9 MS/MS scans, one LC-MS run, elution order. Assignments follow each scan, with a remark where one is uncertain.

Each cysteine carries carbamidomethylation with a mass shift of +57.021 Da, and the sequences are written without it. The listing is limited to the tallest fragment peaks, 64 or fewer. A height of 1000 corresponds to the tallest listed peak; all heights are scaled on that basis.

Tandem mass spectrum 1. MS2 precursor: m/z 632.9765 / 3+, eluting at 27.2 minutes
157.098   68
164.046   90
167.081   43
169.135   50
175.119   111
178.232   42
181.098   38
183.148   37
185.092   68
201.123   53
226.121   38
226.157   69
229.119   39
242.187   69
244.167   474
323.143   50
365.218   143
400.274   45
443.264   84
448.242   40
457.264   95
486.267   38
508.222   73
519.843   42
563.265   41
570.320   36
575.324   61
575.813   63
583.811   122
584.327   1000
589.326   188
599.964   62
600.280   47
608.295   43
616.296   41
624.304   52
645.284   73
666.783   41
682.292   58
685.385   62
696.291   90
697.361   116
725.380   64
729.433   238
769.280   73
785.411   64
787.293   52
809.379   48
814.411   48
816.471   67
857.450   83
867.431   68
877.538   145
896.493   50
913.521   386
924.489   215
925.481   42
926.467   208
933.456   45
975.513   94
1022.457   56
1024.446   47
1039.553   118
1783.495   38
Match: T[+79.9663]SSKESSPVPSPTLDRK picked at isotope +1 (prob. 0.25) / TSSKESS[+79.9663]PVPSPTLDRK picked at isotope +1 (prob. 0.20) / TS[+79.9663]SKESSPVPSPTLDRK picked at isotope +1 (prob. 0.15) / TSS[+79.9663]KESSPVPSPTLDRK picked at isotope +1 (prob. 0.15) / something unlisted (prob. 0.25)
The site of the modification is ambiguous.
Marked peaks under the best match:
729.433  y6+
365.218  y6++
816.471  y7+ +S
913.521  y8+ +P
457.264  y8++
787.293  b7+
896.493  y8-NH3+
769.280  b7-H2O+

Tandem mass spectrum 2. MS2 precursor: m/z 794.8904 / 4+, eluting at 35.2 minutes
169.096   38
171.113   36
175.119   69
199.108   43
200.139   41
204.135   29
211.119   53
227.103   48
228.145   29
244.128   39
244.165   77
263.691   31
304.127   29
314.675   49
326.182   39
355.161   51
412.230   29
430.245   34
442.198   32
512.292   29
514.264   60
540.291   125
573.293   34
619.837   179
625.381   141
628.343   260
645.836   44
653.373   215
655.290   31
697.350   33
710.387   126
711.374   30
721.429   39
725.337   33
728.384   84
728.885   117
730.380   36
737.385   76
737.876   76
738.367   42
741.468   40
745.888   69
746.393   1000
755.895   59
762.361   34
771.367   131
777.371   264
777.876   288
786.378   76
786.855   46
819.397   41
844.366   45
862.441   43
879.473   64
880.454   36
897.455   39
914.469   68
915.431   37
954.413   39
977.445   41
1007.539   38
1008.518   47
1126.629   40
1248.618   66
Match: ARPSQLPEQSSSAQQNGSVSDIS[+79.9663]PVQAAKK picked at isotope +1 (prob. 0.25) / ARPSQLPEQSSSAQQNGSVS[+79.9663]DISPVQAAKK picked at isotope +1 (prob. 0.05) / ARPSQLPEQSSSAQQNGS[+79.9663]VSDISPVQAAKK picked at isotope +1 (prob. 0.05) / ARPSQLPEQS[+79.9663]SSAQQNGSVSDISPVQAAKK picked at isotope +1 (prob. 0.05) / something unlisted (prob. 0.60)
The site of the modification is ambiguous.
Marked peaks under the best match:
741.468  y7+
228.145  b2+ +AR
412.230  b4+ +PS
540.291  b5+ +Q
653.373  b6+ +L
879.473  b8+ +PE
1007.539  b9+ +Q
211.119  b2-NH3+
862.441  b8-NH3+
512.292  a5+
625.381  a6+

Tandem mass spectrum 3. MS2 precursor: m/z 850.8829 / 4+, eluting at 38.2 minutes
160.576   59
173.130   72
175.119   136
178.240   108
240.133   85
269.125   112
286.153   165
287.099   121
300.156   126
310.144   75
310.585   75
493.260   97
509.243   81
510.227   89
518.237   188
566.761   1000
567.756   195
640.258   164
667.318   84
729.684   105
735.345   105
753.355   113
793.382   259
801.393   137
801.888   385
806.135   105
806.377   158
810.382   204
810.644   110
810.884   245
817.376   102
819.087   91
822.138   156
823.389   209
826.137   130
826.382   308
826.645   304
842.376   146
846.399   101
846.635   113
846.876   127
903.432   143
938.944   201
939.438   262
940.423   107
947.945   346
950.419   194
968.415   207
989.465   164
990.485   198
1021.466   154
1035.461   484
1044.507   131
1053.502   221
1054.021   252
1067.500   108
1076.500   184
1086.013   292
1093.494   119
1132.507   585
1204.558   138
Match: ERPGS[+79.9663]TGEGDLVSLRENDM[+15.9949]KPPDNTDSASTK picked at isotope +1 (prob. 0.50) / ERPGST[+79.9663]GEGDLVSLRENDM[+15.9949]KPPDNTDSASTK picked at isotope +1 (prob. 0.25) / ERPGSTGEGDLVS[+79.9663]LRENDM[+15.9949]KPPDNTDSASTK picked at isotope +1 (prob. 0.10)
The site of the modification is ambiguous.
From protein: G protein-regulated inducer of neurite outgrowth 1 (Gprin1, Q3UNH4)
Marked peaks under the best match:
493.260  y5+
823.389  y8+ +NTD
1035.461  y10+ +PD
518.237  y10++
1132.507  y11+ +P
566.761  y11++
286.153  b2+ +ER
939.438  b17++
269.125  b2-NH3+
509.243  b5-H3PO4+
667.318  b7-H3PO4+
968.415  b10-H3PO4+
947.945  b18-H3PO4++
1021.466  b19-H3PO4++
826.137  parent-H3PO4++++
640.258  internal PPDNTD
826.382  parent-H3PO4++++ isotope

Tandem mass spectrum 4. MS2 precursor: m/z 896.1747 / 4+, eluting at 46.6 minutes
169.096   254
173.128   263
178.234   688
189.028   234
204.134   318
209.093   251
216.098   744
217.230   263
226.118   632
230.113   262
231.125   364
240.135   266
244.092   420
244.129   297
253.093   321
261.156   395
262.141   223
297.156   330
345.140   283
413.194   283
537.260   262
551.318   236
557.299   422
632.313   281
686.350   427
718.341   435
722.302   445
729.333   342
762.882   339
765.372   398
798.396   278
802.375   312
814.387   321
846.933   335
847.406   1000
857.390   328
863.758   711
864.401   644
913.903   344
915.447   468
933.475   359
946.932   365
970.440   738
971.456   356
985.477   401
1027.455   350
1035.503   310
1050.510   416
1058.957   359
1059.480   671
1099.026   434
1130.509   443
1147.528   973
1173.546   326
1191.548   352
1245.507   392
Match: AGPAWMVTRS[+79.9663]EGHEEKPLPPAQSQTQEGGPAAGK picked at isotope +2 (prob. 0.30) / AGPAWMVT[+79.9663]RSEGHEEKPLPPAQSQTQEGGPAAGK picked at isotope +2 (prob. 0.20) / AGPAWMVTRSEGHEEKPLPPAQS[+79.9663]QTQEGGPAAGK picked at isotope +2 (prob. 0.05) / something unlisted (prob. 0.45)
The site of the modification is ambiguous.
Marked peaks under the best match:
204.134  y2+ +GK
557.299  y7+
686.350  y8+ +E
915.447  y10+ +TQ
226.118  b3+ +AGP
297.156  b4+ +A
814.387  b8+
1027.455  b28+++
722.302  b13-NH3++

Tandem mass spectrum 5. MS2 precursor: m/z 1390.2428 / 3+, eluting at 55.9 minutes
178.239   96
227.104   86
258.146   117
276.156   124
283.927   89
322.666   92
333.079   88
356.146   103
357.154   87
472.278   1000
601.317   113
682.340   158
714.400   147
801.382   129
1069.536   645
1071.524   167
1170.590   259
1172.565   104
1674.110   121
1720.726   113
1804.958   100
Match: ETEVS[+79.9663]KGSAES[+79.9663]PDEGITTTEGEGECEQTPEELEPVEK picked at isotope +1 (prob. 0.10) / ETEVSKGS[+79.9663]AES[+79.9663]PDEGITTTEGEGECEQTPEELEPVEK picked at isotope +1 (prob. 0.10) / ET[+79.9663]EVSKGSAES[+79.9663]PDEGITTTEGEGECEQTPEELEPVEK picked at isotope +1 (prob. 0.05) / something unlisted (prob. 0.75)
The site of the modification is ambiguous.
Marked peaks under the best match:
276.156  y2+ +EK
472.278  y4+ +PV
601.317  y5+ +E
714.400  y6+ +L
1069.536  y9+ +PEE
1170.590  y10+ +T
258.146  y2-H2O+
227.104  internal PE
356.146  internal PEE

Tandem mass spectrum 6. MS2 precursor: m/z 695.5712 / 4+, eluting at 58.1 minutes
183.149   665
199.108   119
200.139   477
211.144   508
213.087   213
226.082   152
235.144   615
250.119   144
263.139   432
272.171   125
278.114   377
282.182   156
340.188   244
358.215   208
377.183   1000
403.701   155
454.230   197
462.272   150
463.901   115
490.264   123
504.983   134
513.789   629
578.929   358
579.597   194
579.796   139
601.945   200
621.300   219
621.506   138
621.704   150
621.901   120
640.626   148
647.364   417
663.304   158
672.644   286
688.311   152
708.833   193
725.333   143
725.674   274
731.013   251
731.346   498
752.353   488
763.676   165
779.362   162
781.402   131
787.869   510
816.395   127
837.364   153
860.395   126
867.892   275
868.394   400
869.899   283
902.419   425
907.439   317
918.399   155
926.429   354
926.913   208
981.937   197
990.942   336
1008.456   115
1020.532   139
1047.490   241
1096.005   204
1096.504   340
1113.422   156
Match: VYNIPLENYASGSDHLGS[+79.9663]HERPDK picked at isotope +1 (prob. 0.85) / VYNIPLENYASGS[+79.9663]DHLGSHERPDK picked at isotope +1 (prob. 0.10)
The site of the modification is ambiguous.
Modified residues: phosphorylation on S18
From protein: Leucine-rich repeat-containing protein 7 (Lrrc7, Q80TE7)
Marked peaks under the best match:
781.402  y6+
918.399  y16++
763.676  y20+++
263.139  b2+ +VY
377.183  b3+ +N
490.264  b4+ +I
907.439  y8-H3PO4+
454.230  y8-H3PO4++
1020.532  y9-H3PO4+
708.833  y13-H3PO4++
752.353  y14-H3PO4++
787.869  y15-H3PO4++
926.429  y17-H3PO4++
1047.490  y19-H3PO4++
1096.005  y20-H3PO4++
990.942  b18-NH3++
235.144  a2+
462.272  a4+
340.188  internal PLE
1096.504  y20-H3PO4++ isotope

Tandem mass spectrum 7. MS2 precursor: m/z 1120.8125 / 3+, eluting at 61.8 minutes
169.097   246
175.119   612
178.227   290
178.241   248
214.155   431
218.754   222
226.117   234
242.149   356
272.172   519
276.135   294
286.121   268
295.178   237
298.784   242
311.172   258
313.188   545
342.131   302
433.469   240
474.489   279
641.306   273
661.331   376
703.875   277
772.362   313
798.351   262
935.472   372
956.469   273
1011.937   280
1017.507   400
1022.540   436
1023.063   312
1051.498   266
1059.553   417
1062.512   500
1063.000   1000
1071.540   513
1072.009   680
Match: QLAPGMVQQMQS[+79.9663]VCSDCNGEGEVINEKDR picked at isotope +1 (prob. 0.25) / QLAPGMVQQMQSVCS[+79.9663]DCNGEGEVINEKDR picked at isotope +1 (prob. 0.25) / QLAPGMVQQMQS[+79.9663]VCSDCN[+0.9840]GEGEVINEKDR (prob. 0.05) / something unlisted (prob. 0.45)
Marked peaks under the best match:
175.119  y1+ +R
661.331  y5+
1059.553  y9+
242.149  b2+ +QL
313.188  b3+ +A
295.178  b3-H2O+
935.472  b9-H2O+
214.155  a2+
641.306  internal PGMVQQ

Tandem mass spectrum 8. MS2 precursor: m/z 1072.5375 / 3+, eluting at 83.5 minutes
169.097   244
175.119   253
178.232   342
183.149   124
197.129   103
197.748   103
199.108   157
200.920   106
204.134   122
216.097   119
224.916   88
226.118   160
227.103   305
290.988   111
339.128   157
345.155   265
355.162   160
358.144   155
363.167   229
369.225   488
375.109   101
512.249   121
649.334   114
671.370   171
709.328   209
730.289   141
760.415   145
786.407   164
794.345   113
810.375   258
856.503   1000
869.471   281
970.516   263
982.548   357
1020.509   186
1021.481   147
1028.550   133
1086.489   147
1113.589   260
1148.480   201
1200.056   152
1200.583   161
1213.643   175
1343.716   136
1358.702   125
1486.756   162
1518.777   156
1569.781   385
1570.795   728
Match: GDLSQHATPLPTPAVLPGDS[+79.9663]PITPTPEQIGK picked at isotope +1 (prob. 0.60) / GDLSQHATPLPT[+79.9663]PAVLPGDSPITPTPEQIGK picked at isotope +1 (prob. 0.30)
The site of the modification is ambiguous.
From protein: Target of Myb1 membrane trafficking protein (Tom1, O88746)
Marked peaks under the best match:
204.134  y2+ +GK
671.370  y6+
869.471  y8+ +PT
970.516  y9+ +T
709.328  b7+
355.162  b7++
810.375  b8+ +T
1020.509  b10+ +PL
1518.777  y15-H3PO4+
1570.795  y30-NH3++
1200.583  b12-H2O+
649.334  b13-H2O++

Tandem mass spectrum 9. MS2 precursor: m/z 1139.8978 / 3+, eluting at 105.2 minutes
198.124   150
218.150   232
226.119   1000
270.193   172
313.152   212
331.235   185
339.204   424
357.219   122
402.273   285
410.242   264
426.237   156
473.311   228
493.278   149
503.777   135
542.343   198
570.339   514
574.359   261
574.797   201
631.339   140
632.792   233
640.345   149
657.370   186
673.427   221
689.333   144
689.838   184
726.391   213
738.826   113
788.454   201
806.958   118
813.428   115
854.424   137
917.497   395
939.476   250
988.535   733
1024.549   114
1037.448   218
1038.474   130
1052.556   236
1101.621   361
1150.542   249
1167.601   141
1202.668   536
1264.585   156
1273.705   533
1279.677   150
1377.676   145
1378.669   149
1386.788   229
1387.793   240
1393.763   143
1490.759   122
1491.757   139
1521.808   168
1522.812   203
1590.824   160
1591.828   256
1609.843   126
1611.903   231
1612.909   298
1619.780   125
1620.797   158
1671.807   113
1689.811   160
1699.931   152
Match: RLSNVSS[+79.9663]SGS[+79.9663]INLLESPQLATLAEDVTAALAK picked at isotope +2 (prob. 0.55) / RLSNVSSS[+79.9663]GS[+79.9663]INLLESPQLATLAEDVTAALAK picked at isotope +2 (prob. 0.40)
The site of the modification is ambiguous.
From protein: Microtubule-associated protein 2 (Map2, P20357)
Marked peaks under the best match:
218.150  y2+ +AK
331.235  y3+ +L
402.273  y4+ +A
473.311  y5+ +A
574.359  y6+ +T
673.427  y7+ +V
788.454  y8+ +D
917.497  y9+ +E
988.535  y10+ +A
1101.621  y11+ +L
1202.668  y12+ +T
1273.705  y13+ +A
1386.788  y14+ +L
1611.903  y16+ +PQ
270.193  b2+ +RL
570.339  b5+ +SNV
657.370  b6+ +S
640.345  b6-NH3+
726.391  b7-H3PO4+
813.428  b8-H3PO4+
1037.448  b10-H3PO4+
632.792  b12-H3PO4++
689.333  b13-H3PO4++
1619.780  b15-H3PO4+
542.343  a5+
198.124  internal PQ-CO
226.119  internal PQ
313.152  internal SPQ
339.204  internal PQL
410.242  internal PQLA
426.237  internal SPQL
689.838  b13-H3PO4++ isotope
1387.793  y14+ isotope
1612.909  y16+ isotope
1620.797  b15-H3PO4+ isotope

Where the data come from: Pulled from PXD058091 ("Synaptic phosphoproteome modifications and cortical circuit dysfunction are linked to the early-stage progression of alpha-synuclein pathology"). The analysed material came from Mus musculus. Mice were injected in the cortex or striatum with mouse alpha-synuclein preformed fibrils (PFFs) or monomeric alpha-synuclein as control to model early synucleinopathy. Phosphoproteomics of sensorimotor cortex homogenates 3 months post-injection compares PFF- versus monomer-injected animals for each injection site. Conditions of this sample: strain: C57; material: sensorimotor cortex homogenate; treatment: monomeric alpha-synuclein (control); time: 3 months post-injection; extract: phosphopeptide enrichment (PolyMAC). Proteins were cut into peptides with trypsin. Recorded with HCD fragmentation (instrument: Orbitrap Fusion Lumos).